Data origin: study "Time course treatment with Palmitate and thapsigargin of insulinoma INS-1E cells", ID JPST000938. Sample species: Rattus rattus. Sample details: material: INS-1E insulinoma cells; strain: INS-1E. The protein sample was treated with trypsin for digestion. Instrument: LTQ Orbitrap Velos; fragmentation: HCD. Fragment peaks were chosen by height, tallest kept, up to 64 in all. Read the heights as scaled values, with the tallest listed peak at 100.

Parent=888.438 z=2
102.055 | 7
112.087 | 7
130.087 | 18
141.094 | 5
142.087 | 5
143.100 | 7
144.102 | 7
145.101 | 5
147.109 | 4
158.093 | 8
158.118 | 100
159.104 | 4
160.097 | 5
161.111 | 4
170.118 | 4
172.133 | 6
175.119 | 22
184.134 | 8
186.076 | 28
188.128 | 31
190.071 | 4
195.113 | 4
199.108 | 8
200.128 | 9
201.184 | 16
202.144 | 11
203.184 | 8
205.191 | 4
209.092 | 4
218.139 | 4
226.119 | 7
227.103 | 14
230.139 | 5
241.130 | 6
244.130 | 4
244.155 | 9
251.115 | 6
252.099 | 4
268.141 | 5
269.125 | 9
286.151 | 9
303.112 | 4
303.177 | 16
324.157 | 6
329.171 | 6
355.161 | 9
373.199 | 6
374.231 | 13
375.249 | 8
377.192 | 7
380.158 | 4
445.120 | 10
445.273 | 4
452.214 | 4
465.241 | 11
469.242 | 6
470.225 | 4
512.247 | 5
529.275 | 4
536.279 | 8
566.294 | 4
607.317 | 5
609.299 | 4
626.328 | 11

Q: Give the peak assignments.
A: 175.119 [y_1], 303.177 [y_2], 529.275 [y_4], 626.328 [y_5], 465.241 [b_1], 536.279 [b_2], 607.317 [b_3], 158.093 [y_1-NH3], 286.151 [y_2-NH3], 512.247 [y_4-NH3], 609.299 [y_5-NH3], 102.055 [immonium E], 112.087 [immonium R-NH3]

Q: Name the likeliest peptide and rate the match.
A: (itraq8)-C(cam)AAEREEPPEQR
Certainty: 0.99
Other contenders: n/a

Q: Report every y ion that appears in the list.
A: y1, y2, y4 and y5.

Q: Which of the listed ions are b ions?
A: b1, b2 and b3.

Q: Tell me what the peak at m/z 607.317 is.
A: The ion observed at m/z 607.317 is b_3. It represents the first 3 residues (CAA), charge 1+.

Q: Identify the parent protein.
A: PITH domain-containing protein 1 (Pithd1, A0A8I6AJ04, Rattus norvegicus), residues 57 to 68 (not unique: other genes encoding it, 1).